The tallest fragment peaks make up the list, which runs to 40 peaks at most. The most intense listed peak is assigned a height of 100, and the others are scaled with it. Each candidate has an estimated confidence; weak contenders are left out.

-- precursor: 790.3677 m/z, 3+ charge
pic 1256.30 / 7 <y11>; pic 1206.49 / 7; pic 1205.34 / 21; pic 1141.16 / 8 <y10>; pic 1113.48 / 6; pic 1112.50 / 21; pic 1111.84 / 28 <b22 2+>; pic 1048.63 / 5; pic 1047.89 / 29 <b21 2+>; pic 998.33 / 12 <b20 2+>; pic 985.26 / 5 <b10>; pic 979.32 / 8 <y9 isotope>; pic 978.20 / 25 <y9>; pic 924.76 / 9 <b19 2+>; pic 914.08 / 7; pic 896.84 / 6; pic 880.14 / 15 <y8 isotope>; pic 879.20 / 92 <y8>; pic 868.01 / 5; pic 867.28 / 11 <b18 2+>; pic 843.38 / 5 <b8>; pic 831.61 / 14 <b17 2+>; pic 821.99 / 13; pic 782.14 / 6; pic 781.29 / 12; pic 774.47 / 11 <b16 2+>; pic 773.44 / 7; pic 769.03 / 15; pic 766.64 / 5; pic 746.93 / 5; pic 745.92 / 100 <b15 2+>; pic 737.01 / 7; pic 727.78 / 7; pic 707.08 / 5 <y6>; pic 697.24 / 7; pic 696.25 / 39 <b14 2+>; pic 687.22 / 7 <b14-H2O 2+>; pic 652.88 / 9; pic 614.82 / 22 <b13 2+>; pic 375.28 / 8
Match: GEKAKEAEAAGADYVGDADM[Oxidation]VQK
Match confidence: 99%
Modifications: oxidation on M20
Elemental formula: C98H157N27O39S
Precursor error: -1.7 ppm
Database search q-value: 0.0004
Protein's organism: Trichococcus patagoniensis
Observed mass: 2368.081 Da

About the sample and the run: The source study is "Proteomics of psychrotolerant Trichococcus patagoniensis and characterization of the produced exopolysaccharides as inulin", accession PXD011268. Taxonomy: Trichococcus patagoniensis. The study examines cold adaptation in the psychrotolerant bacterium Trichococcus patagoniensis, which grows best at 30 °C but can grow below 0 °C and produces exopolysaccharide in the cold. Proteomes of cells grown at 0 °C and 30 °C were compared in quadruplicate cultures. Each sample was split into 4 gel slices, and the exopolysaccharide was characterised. Experimental condition: strain: DSM 18806T; material: cells; treatment: growth at 30 °C; extract: French press lysate, in-gel tryptic digest; fraction: gel slice c. The digestion used trypsin. Setup: LTQ Orbitrap, CID. Low-resolution MS/MS; allow 0.5 m/z on fragment masses.